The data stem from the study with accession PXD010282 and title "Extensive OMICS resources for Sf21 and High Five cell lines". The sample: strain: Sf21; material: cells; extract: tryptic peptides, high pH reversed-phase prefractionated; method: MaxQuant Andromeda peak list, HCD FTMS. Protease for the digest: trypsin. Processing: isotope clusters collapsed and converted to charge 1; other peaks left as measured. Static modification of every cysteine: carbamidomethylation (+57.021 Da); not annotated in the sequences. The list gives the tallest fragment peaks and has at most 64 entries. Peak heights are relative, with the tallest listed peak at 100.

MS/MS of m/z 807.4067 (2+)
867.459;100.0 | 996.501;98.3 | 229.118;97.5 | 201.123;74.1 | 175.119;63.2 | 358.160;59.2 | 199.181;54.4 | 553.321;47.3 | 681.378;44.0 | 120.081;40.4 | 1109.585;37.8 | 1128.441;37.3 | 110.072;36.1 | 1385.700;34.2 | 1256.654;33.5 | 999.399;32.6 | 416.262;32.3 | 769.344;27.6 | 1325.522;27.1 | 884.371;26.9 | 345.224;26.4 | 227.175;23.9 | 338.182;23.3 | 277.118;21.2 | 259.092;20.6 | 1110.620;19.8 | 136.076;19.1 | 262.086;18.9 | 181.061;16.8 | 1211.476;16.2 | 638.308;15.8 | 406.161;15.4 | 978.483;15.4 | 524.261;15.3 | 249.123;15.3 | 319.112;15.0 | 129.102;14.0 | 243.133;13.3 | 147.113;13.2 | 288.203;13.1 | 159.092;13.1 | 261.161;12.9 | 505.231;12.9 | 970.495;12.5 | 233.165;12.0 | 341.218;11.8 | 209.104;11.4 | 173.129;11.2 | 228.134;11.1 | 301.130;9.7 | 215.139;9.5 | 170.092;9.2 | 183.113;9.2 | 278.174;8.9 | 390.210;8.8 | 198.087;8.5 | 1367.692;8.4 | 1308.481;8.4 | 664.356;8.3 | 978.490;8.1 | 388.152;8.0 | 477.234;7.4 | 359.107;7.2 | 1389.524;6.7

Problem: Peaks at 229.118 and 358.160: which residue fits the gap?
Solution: Spacing 129.042 -> glutamate (E), residue mass 129.043.

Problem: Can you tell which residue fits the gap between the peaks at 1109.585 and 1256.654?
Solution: Gap of 147.069 observed, consistent with residue mass 147.068 for phenylalanine (F).

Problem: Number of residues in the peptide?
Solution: 13 residues in total.

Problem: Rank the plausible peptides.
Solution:
  VEEFLEWQHAGLR - very high

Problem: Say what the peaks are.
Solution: 110.072 -> imm(H) | 120.081 -> imm(F) | 159.092 -> imm(W) | 175.119 -> y1+ | 201.123 -> a2+ | 209.104 -> int(HA) | 215.139 -> int(LE-CO) | 229.118 -> b2+ | 233.165 -> int(FL-CO) | 243.133 -> int(LE) | 249.123 -> int(EF-CO) | 259.092 -> int(EE) | 261.161 -> int(FL) | 277.118 -> int(EF) | 288.203 -> y2+ | 345.224 -> y3+ | 358.160 -> b3+ | 388.152 -> int(EEF-H2O) | 406.161 -> int(EEF) | 416.262 -> y4+ | 477.234 -> a4+ | 505.231 -> b4+ | 553.321 -> y5+ | 664.356 -> y6-NH3+ | 681.378 -> y6+ | 867.459 -> y7+ | 978.490 -> y8-H2O+ | 996.501 -> y8+ | 1109.585 -> y9+ | 1256.654 -> y10+ | 1367.692 -> y11-H2O+ | 1385.700 -> y11+

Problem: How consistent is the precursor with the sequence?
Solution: m/z (calc) = 807.4072; error = -0.6 ppm.

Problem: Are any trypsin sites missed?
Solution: No missed cleavages.

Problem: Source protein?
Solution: SFRICE000704.2 (SFRICE000704.2, A0A2H1VTL7, Spodoptera frugiperda), residues 95 to 107; the same sequence is also encoded elsewhere (other genes: 2).

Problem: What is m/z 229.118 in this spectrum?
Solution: For m/z 229.118, the assignment is b2+: the first 2 residues (VE), charge 1+.